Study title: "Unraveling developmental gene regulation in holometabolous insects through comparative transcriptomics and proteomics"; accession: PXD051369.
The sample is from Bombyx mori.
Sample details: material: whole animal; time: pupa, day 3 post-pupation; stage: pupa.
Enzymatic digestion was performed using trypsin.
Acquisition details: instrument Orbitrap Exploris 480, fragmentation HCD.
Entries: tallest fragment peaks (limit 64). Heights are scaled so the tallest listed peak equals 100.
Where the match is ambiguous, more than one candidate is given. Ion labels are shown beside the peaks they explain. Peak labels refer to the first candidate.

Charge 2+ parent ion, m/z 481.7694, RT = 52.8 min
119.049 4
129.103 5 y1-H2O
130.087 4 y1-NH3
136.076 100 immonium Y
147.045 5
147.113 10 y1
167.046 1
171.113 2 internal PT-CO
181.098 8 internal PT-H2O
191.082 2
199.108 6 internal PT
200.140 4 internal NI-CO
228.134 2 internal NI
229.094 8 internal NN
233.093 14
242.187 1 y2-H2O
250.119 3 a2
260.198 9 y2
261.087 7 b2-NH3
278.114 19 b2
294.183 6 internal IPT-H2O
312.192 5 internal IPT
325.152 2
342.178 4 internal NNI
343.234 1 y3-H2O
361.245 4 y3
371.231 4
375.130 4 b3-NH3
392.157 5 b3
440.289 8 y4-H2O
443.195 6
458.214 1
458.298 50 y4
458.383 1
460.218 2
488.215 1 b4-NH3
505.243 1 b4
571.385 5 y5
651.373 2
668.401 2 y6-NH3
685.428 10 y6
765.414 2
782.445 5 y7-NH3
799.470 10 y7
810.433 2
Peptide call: YNNIPTIK
Chance of being right: 99%
Mods: none | Elemental formula: C44H71N11O13 | Calculated monoisotopic mass: 961.5233 Da | Precursor mass error: +1.0 ppm | Share of listed intensity explained: 87% | Backbone bonds with an ion: 7 of 7